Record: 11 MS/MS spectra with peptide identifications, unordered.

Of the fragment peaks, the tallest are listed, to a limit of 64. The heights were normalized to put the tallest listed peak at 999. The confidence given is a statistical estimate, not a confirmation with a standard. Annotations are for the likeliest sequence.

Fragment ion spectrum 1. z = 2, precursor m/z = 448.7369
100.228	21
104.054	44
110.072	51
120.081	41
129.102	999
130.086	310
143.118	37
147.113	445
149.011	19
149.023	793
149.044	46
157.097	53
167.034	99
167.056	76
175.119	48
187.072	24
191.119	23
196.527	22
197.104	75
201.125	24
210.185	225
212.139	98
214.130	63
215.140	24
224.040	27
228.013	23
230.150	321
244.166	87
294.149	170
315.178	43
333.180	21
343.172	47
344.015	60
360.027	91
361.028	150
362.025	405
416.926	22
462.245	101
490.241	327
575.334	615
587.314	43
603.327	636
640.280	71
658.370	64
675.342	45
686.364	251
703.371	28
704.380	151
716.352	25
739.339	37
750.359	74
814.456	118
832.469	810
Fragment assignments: y1-H2O (129.102), b5 (603.327), a5 (575.334), y1 (147.113), b4 (490.241), y2-CH4SO (230.150), y1-NH3 (130.086), b6-CH4SO (686.364), y2 (294.149), a4 (462.245), b2-NH3 (197.104), b6 (750.359), b2 (214.130), b3 (343.172), Imm-M (104.054), a3 (315.178), Imm-F (120.081)
Proposed sequence: GREFIM(+15.99)K
Estimated confidence: 98%
Next best: -
Modified residues: oxidation on M6
Organism: Bacillus subtilis
Neutral mass: 895.459 Da

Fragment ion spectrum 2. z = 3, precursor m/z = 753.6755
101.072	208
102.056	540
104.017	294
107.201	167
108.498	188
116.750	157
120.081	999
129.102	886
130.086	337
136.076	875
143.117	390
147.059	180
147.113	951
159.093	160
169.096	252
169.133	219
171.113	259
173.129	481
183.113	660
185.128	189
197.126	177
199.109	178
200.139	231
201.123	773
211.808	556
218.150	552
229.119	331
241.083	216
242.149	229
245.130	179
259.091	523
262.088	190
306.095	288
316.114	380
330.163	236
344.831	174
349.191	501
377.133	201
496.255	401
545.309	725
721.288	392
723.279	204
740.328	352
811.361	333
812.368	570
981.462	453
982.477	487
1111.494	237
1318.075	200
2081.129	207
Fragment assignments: Imm-F (120.081), y1 (147.113), y1-H2O (129.102), y2-NH3 (201.123), y2 (218.150), Imm-E (102.056), y3 (349.191), y9 (981.462), y4 (496.255), b6 (721.288), internal EEG (316.114), y6 (740.328), y1-NH3 (130.086), y7 (811.361), b2 (306.095), y2-H2O (200.139), internal GIA (242.149), b3 (377.133), a1 (147.059)
Proposed sequence: C[+71.0371]MAC[+71.0371]AVVTVEEGIADEFMAK
Estimated confidence: 90%
Next best: -
Organism: Bacillus subtilis
Neutral mass: 2258.005 Da

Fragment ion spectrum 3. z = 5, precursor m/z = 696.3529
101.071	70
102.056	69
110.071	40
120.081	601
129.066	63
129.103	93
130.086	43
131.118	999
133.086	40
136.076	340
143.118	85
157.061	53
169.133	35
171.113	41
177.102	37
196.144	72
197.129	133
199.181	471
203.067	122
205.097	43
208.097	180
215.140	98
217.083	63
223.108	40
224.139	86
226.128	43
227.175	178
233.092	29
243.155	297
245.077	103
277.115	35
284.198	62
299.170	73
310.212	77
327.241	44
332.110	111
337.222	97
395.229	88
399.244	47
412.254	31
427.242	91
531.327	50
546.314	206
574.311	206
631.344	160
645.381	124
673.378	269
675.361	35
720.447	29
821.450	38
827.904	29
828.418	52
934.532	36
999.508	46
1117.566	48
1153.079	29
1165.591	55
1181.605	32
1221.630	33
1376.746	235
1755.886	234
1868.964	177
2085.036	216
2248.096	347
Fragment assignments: Imm-F (120.081), y18 (2248.096), Imm-Y (136.076), b6 (673.378), y11 (1376.746), y14 (1755.886), y17 (2085.036), b5 (574.311), a5 (546.314), y15 (1868.964), a6 (645.381), internal SDE (332.110), b4 (427.242), Imm-E (102.056), b10 (1117.566), a4 (399.244), y16++ (999.508), Imm-H (110.071)
Proposed sequence: GRNVFVLSDEIYSELTYDRPHYSIATYLR
Estimated confidence: 90%
Next best: -
Modified residues: none
Organism: Bacillus subtilis
Neutral mass: 3476.728 Da

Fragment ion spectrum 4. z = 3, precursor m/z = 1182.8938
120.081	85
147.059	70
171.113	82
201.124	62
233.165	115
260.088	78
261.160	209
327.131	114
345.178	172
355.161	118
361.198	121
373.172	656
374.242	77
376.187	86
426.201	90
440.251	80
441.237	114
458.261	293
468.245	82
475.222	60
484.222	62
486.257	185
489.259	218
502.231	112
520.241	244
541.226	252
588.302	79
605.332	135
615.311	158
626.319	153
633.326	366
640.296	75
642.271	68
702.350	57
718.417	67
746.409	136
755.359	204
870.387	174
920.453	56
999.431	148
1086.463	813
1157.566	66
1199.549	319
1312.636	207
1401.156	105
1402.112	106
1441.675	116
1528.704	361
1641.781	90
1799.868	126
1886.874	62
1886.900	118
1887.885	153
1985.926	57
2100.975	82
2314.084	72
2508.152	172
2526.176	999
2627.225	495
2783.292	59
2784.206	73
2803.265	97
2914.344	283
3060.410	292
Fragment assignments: y22 (2526.176), y8 (1086.463), b4 (373.172), y23 (2627.225), b6 (633.326), y12 (1528.704), y9 (1199.549), a5 (458.261), y25 (2914.344), internal PDNVD (541.226), y3 (489.259), internal IF (261.160), y10 (1312.636), y5 (755.359), b5 (486.257), y6 (870.387), a4 (345.178), y22-H2O (2508.152), b6-H2O (615.311), b18-H2O (1887.885), y4 (626.319), y7 (999.431), b7 (746.409), a6 (605.332), y15 (1799.868), y2 (361.198), b4-H2O (355.161), y16 (1886.900), y11 (1441.675), internal IF-CO (233.165), internal PDN (327.131), y24++ (1401.156), y13 (1641.781), internal PDNV (426.201), internal DIF (376.187), Imm-F (120.081), y18 (2100.975), b2 (171.113), b5-H2O (468.245), internal GSD (260.088), internal IFL (374.242), internal PDNVDV (640.296), y24-NH3 (2784.206), y20 (2314.084), a7 (718.417), y20++ (1157.566), internal IS (201.124), y24-H2O (2783.292), y17 (1985.926), b8 (920.453)
Proposed sequence: IGSDIFLC[+71.0371]TPDNVDVSGTISELISEDEHQRW
Estimated confidence: 90%
Next best: -
Organism: Bacillus subtilis
Neutral mass: 3545.660 Da

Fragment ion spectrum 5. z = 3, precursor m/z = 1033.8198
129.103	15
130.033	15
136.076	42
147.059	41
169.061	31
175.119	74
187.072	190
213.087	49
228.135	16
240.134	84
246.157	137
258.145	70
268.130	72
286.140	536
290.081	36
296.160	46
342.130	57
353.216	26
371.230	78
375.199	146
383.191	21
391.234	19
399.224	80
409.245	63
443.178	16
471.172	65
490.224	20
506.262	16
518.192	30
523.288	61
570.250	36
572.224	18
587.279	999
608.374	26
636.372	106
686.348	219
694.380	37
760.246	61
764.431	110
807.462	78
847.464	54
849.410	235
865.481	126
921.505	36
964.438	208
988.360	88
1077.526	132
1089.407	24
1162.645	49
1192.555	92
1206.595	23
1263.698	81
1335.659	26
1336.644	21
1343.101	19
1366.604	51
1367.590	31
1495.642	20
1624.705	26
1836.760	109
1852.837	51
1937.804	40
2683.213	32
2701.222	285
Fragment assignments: y5 (587.279), b3 (286.140), y23 (2701.222), y7 (849.410), y6 (686.348), y8 (964.438), b2 (187.072), y3 (375.199), y2 (246.157), y9 (1077.526), y15 (1836.760), internal PPTINI (636.372), y10 (1192.555), b12 (1263.698), b4 (399.224), a4 (371.230), b8 (807.462), y1 (175.119), b3-H2O (268.130), a3 (258.145), internal PDEE (471.172), internal IPPT (409.245), internal PDEEC[+71.0371]D (760.246), internal PPTIN (523.288), internal PDE (342.130), y11 (1366.604), internal PD (213.087), b11 (1162.645), internal PPT (296.160), Imm-Y (136.076), y16 (1937.804), b7 (694.380), y5-NH3 (570.250), b9 (921.505), internal C[+71.0371]D (290.081), y23-H2O (2683.213), b2-H2O (169.061), internal C[+71.0371]DLD (518.192), y4 (490.224), y12 (1495.642), internal IN (228.135), internal TPDE (443.178)
Proposed sequence: EGVIPPTINIQTPDEEC[+71.0371]DLDYVPDEAR
Estimated confidence: 90%
Next best: -
Organism: Bacillus subtilis
Neutral mass: 3098.438 Da

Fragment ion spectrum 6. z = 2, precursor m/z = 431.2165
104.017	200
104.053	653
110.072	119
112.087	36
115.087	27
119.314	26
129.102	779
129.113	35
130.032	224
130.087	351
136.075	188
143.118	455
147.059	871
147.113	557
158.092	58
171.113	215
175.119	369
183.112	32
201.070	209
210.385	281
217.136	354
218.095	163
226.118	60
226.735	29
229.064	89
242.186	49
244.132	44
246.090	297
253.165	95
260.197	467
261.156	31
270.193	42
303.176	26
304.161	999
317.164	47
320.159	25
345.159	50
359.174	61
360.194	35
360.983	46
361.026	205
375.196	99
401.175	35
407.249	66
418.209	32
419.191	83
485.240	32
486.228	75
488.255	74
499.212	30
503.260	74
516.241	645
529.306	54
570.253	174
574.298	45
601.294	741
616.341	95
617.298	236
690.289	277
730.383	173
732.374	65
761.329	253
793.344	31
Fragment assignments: y1-H2O (129.102), Imm-M (104.053), y1 (147.113), y1-NH3 (130.087), b2 (246.090), y6 (730.383), a2 (218.095), y3 (375.196), y5 (616.341), b2-NH3 (229.064), y4-NH3 (486.228), y4 (503.260), b3 (359.174), y2-NH3 (244.132), y2 (261.156)
Proposed sequence: MNLQNNK
Estimated confidence: 99%
Next best: -
Modified residues: none
Organism: Bacillus subtilis
Neutral mass: 860.418 Da

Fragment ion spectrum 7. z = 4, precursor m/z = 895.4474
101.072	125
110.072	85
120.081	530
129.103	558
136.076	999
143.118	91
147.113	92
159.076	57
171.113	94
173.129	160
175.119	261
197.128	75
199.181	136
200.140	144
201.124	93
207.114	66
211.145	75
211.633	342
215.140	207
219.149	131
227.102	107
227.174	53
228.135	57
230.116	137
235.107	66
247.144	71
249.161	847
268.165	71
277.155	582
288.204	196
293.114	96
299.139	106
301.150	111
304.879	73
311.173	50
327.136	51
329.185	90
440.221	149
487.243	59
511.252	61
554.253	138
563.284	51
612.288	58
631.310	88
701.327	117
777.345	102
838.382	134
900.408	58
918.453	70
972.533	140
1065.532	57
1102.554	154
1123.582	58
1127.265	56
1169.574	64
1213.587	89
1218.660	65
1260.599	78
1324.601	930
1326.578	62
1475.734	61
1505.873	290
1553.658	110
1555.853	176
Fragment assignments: Imm-Y (136.076), y10 (1324.601), a2 (249.161), b2 (277.155), Imm-F (120.081), y1 (175.119), b3 (440.221), internal QV-CO (200.140), y4 (554.253), internal TQ (230.116), y6 (838.382), internal FV-CO (219.149), Imm-Q (101.072), y5 (701.327), internal ATQ (301.150), y12 (1553.658), internal PE (227.102), internal YY-CO (299.139), y12++ (777.345), internal YE (293.114), internal TQV (329.185), y20++ (1213.587), Imm-H (110.072), y10-CH4SO (1260.599), internal FV (247.144), internal YA-CO (207.114), internal YA (235.107), b4 (511.252), y25-NH3++ (1475.734), y14++ (900.408), internal QV (228.135), internal YY (327.136), internal TQV-H2O (311.173)
Proposed sequence: IYYATQVSVKPPSFVVFVNDPELM(+15.99)HFSYER
Estimated confidence: 90%
Next best: -
Modified residues: oxidation on M24
Organism: Bacillus subtilis
Neutral mass: 3577.760 Da

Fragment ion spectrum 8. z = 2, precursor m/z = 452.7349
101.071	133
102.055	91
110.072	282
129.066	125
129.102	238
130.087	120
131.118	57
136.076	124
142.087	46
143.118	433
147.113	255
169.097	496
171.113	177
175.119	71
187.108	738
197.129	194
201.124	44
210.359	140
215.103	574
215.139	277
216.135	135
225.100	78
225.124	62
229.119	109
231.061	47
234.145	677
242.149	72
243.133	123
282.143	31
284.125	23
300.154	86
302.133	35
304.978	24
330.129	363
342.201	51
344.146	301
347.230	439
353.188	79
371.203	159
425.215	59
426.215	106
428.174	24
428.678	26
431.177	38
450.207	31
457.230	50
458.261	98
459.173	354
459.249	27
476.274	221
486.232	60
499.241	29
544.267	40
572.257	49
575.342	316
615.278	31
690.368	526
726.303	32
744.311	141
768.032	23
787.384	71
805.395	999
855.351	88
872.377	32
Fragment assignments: y7 (805.395), a2 (187.108), y2 (234.145), b2 (215.103), y6 (690.368), y3 (347.230), b3 (330.129), internal DDVE (459.173), y5 (575.342), internal DVE (344.146), internal EL-CO (215.139), y1 (147.113), y1-H2O (129.102), y4 (476.274), y2-H2O (216.135), internal EL (243.133), y1-NH3 (130.087), internal VE (229.119), y4-H2O (458.261), Imm-E (102.055), y7-H2O (787.384), internal EL-H2O (225.124), internal VEL (342.201), internal DVEL (457.230), internal DD (231.061), internal LS (201.124), a3 (302.133), y4-NH3 (459.249)
Proposed sequence: VDDVELSK
Estimated confidence: 99%
Next best: -
Modified residues: none
Organism: Bacillus subtilis
Neutral mass: 903.455 Da

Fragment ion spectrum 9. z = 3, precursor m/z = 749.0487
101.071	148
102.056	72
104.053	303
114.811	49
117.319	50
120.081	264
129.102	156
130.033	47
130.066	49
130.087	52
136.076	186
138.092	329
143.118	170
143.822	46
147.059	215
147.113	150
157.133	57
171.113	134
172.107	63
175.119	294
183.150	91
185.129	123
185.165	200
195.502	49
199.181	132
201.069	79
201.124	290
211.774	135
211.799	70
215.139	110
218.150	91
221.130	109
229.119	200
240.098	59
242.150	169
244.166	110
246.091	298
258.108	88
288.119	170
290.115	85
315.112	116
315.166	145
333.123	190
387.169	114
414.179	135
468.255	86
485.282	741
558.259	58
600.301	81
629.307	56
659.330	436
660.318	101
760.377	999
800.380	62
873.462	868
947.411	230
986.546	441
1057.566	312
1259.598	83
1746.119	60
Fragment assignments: y6 (760.377), y7 (873.462), y4 (485.282), y8 (986.546), y5 (659.330), Imm-M (104.053), b2 (246.091), y1 (175.119), internal DL-CO (201.124), b9 (947.411), internal DL (229.119), b3 (333.123), internal TAD (288.119), internal LQ (242.150), Imm-Q (101.071), b4-H2O (414.179), internal AL (185.129), b3-H2O (315.112), internal LT (215.139), y4-NH3 (468.255), b12 (1259.598), internal AL-CO (157.133)
Proposed sequence: MNSVDLTADLQALLTC[+71.0371]PNVR
Estimated confidence: 90%
Next best: -
Organism: Bacillus subtilis
Neutral mass: 2244.124 Da

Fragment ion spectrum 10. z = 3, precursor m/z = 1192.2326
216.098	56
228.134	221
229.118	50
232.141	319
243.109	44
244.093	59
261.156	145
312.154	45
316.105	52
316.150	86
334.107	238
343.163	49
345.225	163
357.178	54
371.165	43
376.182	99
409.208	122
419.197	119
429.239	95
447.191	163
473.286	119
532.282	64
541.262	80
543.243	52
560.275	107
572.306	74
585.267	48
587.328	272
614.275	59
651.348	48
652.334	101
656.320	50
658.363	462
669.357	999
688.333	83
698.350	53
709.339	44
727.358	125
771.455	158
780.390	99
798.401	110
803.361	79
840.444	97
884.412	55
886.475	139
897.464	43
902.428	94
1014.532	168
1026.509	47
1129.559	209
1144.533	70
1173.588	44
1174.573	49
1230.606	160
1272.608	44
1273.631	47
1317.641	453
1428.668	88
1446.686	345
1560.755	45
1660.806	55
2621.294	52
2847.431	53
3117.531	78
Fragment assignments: y6 (658.363), y12 (1317.641), y13 (1446.686), y2 (232.141), y5 (587.328), b3 (334.107), y10 (1129.559), y9 (1014.532), y3 (345.225), b4 (447.191), y11 (1230.606), y7 (771.455), y8 (886.475), a4 (419.197), y4 (473.286), b5 (560.275), y14++ (780.390), b8 (902.428), y13-H2O (1428.668), internal SDL (316.150), b6 (688.333), b7 (803.361), b10 (1144.533), a5 (532.282), internal QD (244.093), internal NT (216.098), y15 (1660.806), b8-H2O (884.412), internal LQD (357.178), internal DL (229.118), internal QDV (343.163), internal NQ (243.109), internal NQQ (371.165)
Proposed sequence: MSDLLQDVNQQLDQTANTLESTDQDIANQIRG
Estimated confidence: 99%
Next best: -
Modified residues: none
Organism: Bacillus subtilis
Neutral mass: 3573.676 Da

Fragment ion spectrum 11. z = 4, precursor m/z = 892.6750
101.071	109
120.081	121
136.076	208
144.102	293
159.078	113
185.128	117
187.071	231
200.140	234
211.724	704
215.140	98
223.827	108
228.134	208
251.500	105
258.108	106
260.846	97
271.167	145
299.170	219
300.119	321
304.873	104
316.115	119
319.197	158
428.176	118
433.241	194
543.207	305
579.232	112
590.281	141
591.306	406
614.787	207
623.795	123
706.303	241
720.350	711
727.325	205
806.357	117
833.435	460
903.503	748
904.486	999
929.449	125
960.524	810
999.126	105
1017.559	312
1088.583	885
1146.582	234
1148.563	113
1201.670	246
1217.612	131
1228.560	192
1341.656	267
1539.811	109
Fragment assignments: y9 (904.486), y7 (720.350), y8 (833.435), y6 (591.306), internal PDS (300.119), y10 (1017.559), internal PDSQD (543.207), b6 (706.303), y2-H2O (200.140), y11 (1146.582), b2 (187.071), internal AIN (299.170), Imm-Y (136.076), y4 (433.241), y3 (319.197), Imm-F (120.081), b3 (316.115), internal PDSQ (428.176), a2 (159.078), Imm-Q (101.071)
Proposed sequence: GEEQYVFADC[+71.0371]AINIAPDSQDLAEIAIESANTAK
Estimated confidence: 90%
Next best: -
Organism: Bacillus subtilis
Neutral mass: 3566.671 Da

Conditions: In terms of species, the sample is from Bacillus subtilis subsp. subtilis str. 168. The enzyme used for digestion was trypsin. The instrument used was Q Exactive.